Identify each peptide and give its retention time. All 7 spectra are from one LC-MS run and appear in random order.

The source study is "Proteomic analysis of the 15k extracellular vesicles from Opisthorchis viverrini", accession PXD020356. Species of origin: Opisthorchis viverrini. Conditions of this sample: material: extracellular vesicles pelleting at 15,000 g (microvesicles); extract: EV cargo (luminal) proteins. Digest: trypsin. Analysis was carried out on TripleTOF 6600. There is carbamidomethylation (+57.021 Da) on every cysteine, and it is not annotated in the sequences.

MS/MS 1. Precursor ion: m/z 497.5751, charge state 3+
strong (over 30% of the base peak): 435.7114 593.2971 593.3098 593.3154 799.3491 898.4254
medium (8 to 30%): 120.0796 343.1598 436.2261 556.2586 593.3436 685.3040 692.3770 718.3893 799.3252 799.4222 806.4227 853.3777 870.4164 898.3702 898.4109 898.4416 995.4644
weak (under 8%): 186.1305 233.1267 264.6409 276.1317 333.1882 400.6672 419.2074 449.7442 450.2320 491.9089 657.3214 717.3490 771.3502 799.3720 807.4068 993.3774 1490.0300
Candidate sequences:
#1 DRFHENVPYASR - near certain, 99%
Marked peaks: {"b6": 799.35, "y5": 593.31, "b4": 556.26, "b7": 898.41, "y7": 806.42, "b5": 685.30, "y6": 692.38, "b5++": 343.16, "b8": 995.46, "imm. F": 120.08, "y3": 333.19, "precursor-NH3+++": 491.91, "a6": 771.35, "b3": 419.21}
Retention time: 16.5 min

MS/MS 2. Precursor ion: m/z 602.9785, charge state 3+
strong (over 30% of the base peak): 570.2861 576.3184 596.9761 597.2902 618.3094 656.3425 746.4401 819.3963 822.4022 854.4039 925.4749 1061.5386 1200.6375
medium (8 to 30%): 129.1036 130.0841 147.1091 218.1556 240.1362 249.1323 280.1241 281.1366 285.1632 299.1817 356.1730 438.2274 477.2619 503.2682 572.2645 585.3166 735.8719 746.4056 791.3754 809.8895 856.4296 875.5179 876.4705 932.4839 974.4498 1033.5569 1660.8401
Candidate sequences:
#1 QRIEEYLEKDGLGEK - near certain, 99%
Marked peaks: {"b5": 656.34, "y6": 618.31, "b8": 1061.54, "b6": 819.40, "precursor-H2O+++": 596.98, "b14-NH3++": 822.40, "y7": 746.41, "b7": 932.48, "b14": 1660.84, "b2": 285.16, "y8++": 438.23, "y1-H2O": 129.10, "y1-NH3": 130.08}
Retention time: 21.0 min

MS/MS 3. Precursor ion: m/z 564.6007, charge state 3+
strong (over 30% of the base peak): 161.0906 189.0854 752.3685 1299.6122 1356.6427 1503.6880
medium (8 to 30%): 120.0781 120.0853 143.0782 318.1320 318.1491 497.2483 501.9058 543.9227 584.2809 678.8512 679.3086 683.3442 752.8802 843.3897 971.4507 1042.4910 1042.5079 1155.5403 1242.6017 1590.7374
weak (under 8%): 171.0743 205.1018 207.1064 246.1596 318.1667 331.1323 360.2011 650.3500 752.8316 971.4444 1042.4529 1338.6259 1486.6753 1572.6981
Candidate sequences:
#1 TSFGGSLAQCVSHNAR - near certain, 99%
Marked peaks: {"y13": 1356.64, "y14": 1503.69, "y14++": 752.37, "y12": 1299.61, "b2": 189.09, "a2": 161.09, "y14+++": 501.91, "y15": 1590.74, "imm. F": 120.08, "y5": 584.28, "y8": 971.45, "y4": 497.25, "y11": 1242.60, "b3-H2O": 318.15, "y7": 843.39, "y9": 1042.49, "y3": 360.20, "y2": 246.16, "y14-NH3": 1486.68, "b2-H2O": 171.07, "y13-H2O": 1338.63}
Retention time: 21.1 min

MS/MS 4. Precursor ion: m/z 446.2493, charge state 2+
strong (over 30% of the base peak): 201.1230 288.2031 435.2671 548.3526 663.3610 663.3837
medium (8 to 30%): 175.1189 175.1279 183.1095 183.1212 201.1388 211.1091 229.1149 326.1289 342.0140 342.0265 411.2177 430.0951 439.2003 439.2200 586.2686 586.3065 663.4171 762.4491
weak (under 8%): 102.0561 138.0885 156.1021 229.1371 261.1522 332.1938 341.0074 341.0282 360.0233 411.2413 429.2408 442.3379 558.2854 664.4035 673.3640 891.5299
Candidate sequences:
#1 EVDLFLR - near certain, 99%
Marked peaks: {"y5": 663.38, "y3": 435.27, "y4": 548.35, "y2": 288.20, "a2": 201.12, "b4-H2O": 439.22, "b2-H2O": 211.11, "b3-H2O": 326.13, "y1": 175.12, "b2": 229.11, "y6": 762.45, "y5++": 332.19, "a1": 102.06}
Retention time: 28.0 min

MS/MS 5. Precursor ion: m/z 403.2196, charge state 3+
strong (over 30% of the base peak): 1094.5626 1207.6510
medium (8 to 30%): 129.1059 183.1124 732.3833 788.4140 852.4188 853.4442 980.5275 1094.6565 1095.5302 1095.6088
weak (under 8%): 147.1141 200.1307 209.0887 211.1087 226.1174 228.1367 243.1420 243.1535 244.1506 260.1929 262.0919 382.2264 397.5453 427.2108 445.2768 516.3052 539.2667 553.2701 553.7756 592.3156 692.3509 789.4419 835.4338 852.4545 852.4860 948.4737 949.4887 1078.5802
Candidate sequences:
#1 LNKPYM[Oxidation]NALK - near certain, 99%
Marked peaks: {"precursor": 1207.65, "y9": 1094.56, "y8": 980.53, "y7": 852.42, "y4": 445.28, "y9-NH3++": 539.27, "b2-NH3": 211.11, "y1": 147.11, "b2": 228.14, "y5": 592.32, "precursor-NH3+++": 397.55, "b8": 948.47, "y2": 260.19}
Retention time: 14.7 min

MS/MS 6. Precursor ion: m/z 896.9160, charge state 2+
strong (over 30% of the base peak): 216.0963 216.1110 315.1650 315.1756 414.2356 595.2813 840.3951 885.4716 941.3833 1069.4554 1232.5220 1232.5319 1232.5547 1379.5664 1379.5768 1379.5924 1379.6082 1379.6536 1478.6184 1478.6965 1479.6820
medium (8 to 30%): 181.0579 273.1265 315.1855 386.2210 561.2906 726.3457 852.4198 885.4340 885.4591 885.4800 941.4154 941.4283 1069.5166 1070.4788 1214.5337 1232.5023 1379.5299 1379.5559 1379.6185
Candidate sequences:
#1 SQVVFYQTNMSETMK - near certain, 99%
Marked peaks: {"b3": 315.17, "y9": 1069.46, "b2": 216.10, "y11": 1379.59, "b4": 414.24, "y10": 1232.53, "y5": 595.28, "y8": 941.42, "b7": 852.42, "y10-H2O": 1214.53}
Retention time: 25.2 min

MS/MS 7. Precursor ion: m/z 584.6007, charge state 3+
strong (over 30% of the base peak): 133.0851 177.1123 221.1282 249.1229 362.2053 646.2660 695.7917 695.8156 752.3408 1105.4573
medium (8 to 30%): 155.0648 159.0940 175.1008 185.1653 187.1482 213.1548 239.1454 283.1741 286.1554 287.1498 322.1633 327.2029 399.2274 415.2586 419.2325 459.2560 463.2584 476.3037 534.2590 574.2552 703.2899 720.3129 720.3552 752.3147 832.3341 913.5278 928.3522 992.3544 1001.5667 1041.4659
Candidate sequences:
#1 TFLVWLCEEDHM[Oxidation]R - near certain, 99%
Marked peaks: {"a2": 221.13, "y9++": 646.27, "y11++": 752.34, "b2": 249.12, "y8": 1105.46, "y10++": 695.79, "b3": 362.21, "y6": 832.33, "y7": 992.35, "int. VW": 286.16, "imm. W": 159.09, "y5": 703.29}
Retention time: 31.6 min